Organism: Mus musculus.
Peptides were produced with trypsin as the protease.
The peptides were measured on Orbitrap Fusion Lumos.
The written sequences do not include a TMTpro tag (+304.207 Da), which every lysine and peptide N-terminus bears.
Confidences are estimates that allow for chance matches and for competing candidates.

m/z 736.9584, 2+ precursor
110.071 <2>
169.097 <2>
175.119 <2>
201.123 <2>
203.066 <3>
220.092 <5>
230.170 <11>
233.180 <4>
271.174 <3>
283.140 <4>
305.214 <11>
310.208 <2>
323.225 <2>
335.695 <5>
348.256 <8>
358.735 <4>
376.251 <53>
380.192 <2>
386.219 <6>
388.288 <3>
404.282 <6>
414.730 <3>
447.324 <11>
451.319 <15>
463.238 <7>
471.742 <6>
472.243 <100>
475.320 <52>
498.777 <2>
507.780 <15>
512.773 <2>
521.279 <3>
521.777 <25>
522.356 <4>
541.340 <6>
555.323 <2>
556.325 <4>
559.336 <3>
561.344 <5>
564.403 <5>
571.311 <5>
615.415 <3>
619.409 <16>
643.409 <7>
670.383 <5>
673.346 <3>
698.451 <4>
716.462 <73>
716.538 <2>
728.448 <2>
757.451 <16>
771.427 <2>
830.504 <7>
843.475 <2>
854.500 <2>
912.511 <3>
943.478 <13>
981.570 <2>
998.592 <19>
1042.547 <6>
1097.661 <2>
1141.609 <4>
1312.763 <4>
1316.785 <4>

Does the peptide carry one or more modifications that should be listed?
No, there is none to report.

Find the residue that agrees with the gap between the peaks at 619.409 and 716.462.
The difference is 97.053, which corresponds to proline (P), residue mass 97.053.

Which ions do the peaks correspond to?
PA internal (169.097), PAN internal (283.140), tag ion (305.214), a1 (348.256), y4^2 (358.735), b1 (376.251), PANP internal (380.192), a2 (447.324), y1 (451.319), b2 (475.320), y2 (522.356), a4 (615.415), y3 (619.409), b4 (643.409), y4-H2O (698.451), y4 (716.462), prec-NH3^2 (728.448), b5 (757.451), y5 (830.504), b6 (854.500), y7-NH3 (981.570), y7 (998.592), y8 (1097.661)

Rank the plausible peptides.
AVPANPPAK [0.99]

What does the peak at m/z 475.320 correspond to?
m/z 475.320 is b2: the first 2 residues (AV), charge 1+.

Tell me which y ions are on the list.
y1, y2, y3, y4, y5, y7 and y8.